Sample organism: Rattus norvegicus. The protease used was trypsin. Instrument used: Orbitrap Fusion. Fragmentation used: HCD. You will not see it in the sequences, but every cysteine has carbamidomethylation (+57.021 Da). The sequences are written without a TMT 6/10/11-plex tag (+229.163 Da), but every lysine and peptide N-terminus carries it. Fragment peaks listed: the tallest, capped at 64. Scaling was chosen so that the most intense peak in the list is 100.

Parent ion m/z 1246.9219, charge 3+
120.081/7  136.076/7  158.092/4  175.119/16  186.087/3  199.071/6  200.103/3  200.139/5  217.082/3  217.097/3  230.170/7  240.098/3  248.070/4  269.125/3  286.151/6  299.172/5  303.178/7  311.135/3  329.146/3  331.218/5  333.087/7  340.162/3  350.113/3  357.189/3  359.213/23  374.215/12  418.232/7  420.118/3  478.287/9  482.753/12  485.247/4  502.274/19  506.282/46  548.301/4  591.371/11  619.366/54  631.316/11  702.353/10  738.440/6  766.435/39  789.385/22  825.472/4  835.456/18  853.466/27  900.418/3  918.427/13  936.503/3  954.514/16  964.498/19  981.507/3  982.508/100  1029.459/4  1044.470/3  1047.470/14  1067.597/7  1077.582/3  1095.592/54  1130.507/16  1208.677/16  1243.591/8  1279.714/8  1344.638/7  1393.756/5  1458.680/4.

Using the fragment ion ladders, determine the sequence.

The neutral mass is 3737.744 Da for the 3+ precursor at m/z 1246.9219.

y ions read from the C-terminal end; the starting point is water plus a proton (19.018):
y1 175.119: +156.101 = R
y2 303.178: +128.059 = Q
y3 374.215: +71.037 = A
y4 502.274: +128.059 = Q
y5 631.316: +129.042 = E
y6 702.353: +71.037 = A
y7 789.385: +87.032 = S
y8 918.427: +129.042 = E
y9 1047.470: +129.043 = E
End of the y ladder to MH+: 2691.28 = a stretch of undetermined residues

The b ions, taken from the N-terminus, build up from a proton (1.007):
b1 359.213: +358.206 = E with the terminal +229.16
b2 506.282: +147.069 = F
b3 619.366: +113.084 = L/I
b4 766.435: +147.069 = F
b5 853.466: +87.031 = S
b6 982.508: +129.042 = E
b7 1095.592: +113.084 = L/I
b8 1208.677: +113.085 = L/I
b9 1279.714: +71.037 = A
b10 1393.756: +114.042 = N

Given the precursor mass, the b ion at 1393.756 and the y ion at 1047.470 break bonds that are 1298.53 apart: a stretch of undetermined residues

Putting the steps together: EFLFSELLAN[1298.53]EESAEQAQR. This is not a full sequence. L stands for leucine or isoleucine, which have the same mass.

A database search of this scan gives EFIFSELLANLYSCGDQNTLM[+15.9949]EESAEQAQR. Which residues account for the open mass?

1298.53 = LYSC[+57.0215]GDQNTLM[+15.9949] (calculated 1298.527)
The peptide's calculated mass is 3737.739 Da.

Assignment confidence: firm, 99%
Marked peaks: 120.081 imm(F), 136.076 imm(Y), 158.092 y(1)-NH3, 175.119 y(1), 186.087 int. AN, 199.071 int. SE-H2O, 200.103 int. QA, 217.082 int. SE, 230.170 whole tag, 248.070 int. SC, 286.151 y(2)-NH3, 299.172 int. LAN, 303.178 y(2), 311.135 int. AEQ-H2O, 329.146 int. AEQ, 331.218 a(1), 333.087 int. CGD, 357.189 y(3)-NH3, 359.213 b(1), 374.215 y(3), 420.118 int. SCGD, 478.287 a(2), 485.247 y(4)-NH3, 502.274 y(4), 506.282 b(2), 591.371 a(3), 619.366 b(3), 631.316 y(5), 702.353 y(6), 738.440 a(4), 766.435 b(4), 789.385 y(7), 825.472 a(5), 835.456 b(5)-H2O, 853.466 b(5), 900.418 y(8)-H2O, 918.427 y(8), 954.514 a(6), 964.498 b(6)-H2O, 982.508 b(6), 1029.459 y(9)-H2O, 1047.470 y(9), 1067.597 a(7), 1077.582 b(7)-H2O, 1095.592 b(7), 1130.507 y(10)-CH4SO, 1208.677 b(8), 1243.591 y(11)-CH4SO, 1279.714 b(9), 1344.638 y(12)-CH4SO, 1393.756 b(10), 1458.680 y(13)-CH4SO